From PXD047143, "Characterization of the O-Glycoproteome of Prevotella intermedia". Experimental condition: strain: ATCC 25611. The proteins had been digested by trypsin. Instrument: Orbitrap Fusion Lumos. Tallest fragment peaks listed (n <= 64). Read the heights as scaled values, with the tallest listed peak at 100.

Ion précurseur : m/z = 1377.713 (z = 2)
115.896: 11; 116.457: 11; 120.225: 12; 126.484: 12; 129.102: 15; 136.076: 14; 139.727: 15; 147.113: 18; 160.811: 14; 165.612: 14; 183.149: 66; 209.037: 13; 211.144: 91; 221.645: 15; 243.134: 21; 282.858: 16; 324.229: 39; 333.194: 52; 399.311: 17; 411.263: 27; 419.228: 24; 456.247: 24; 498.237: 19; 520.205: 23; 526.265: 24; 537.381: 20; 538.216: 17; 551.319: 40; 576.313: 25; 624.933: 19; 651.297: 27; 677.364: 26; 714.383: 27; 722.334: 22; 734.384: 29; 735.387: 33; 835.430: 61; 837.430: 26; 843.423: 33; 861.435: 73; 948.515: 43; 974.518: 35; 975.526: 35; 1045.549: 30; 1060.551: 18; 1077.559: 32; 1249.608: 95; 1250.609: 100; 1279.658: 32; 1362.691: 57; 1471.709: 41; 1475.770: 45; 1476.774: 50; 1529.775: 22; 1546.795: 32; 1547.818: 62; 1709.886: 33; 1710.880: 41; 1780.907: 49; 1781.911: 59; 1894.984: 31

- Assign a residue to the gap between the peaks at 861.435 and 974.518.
  They sit 113.083 apart, and that matches leucine or isoleucine (L/I) (residue mass 113.084).

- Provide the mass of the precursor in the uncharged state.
  2753.411 Da. Working: subtract the proton mass 1.00728 from the m/z, then multiply by 2.

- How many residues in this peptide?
  Number of residues: 26.

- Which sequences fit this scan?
  PLLSGTYEIAYALIGDELTGTGSVWK
Probability correct: 99%
Also possible: n/a

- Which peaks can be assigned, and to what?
  - 1250.609: y(12) isotope
- 1249.608: y(12)
- 211.144: b(2)
- 861.435: b(8)
- 183.149: a(2)
- 835.430: y(8)
- 1781.911: y(17) isotope
- 1362.691: y(13)
- 333.194: y(2)
- 1476.774: y(14) isotope
- 1780.907: y(17)
- 1475.770: y(14)
- 948.515: y(9)
- 1710.880: y(16) isotope
- 551.319: b(6)-H2O
- 324.229: b(3)
- 975.526: b(9) isotope
- 974.518: b(9)
- 843.423: b(8)-H2O
- 1709.886: y(16)
- 1279.658: b(12)
- 1077.559: y(10)
- 1045.549: b(10)
- 734.384: y(7)
- 714.383: b(7)-H2O
- 411.263: b(4)
- 677.364: y(6)
- 576.313: y(5)
- 419.228: int(IAYA)
- 1529.775: y(15)-NH3
- 243.134: int(EI)
- 147.113: y(1)
- 129.102: y(1)-H2O
- 136.076: immonium Y

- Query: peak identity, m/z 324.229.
  That peak, m/z 324.229, is b(3): the first 3 residues (PLL), charge 1+.

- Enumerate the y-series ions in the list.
  y1, y2, y5, y6, y7, y8, y9, y10, y12, y13, y14, y16 and y17.

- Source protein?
  Hemin-binding protein (CTM58_03705, A0A2M8TTK8), residues 464 to 489 (shared; other genes: 7).

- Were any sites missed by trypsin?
  No site was missed.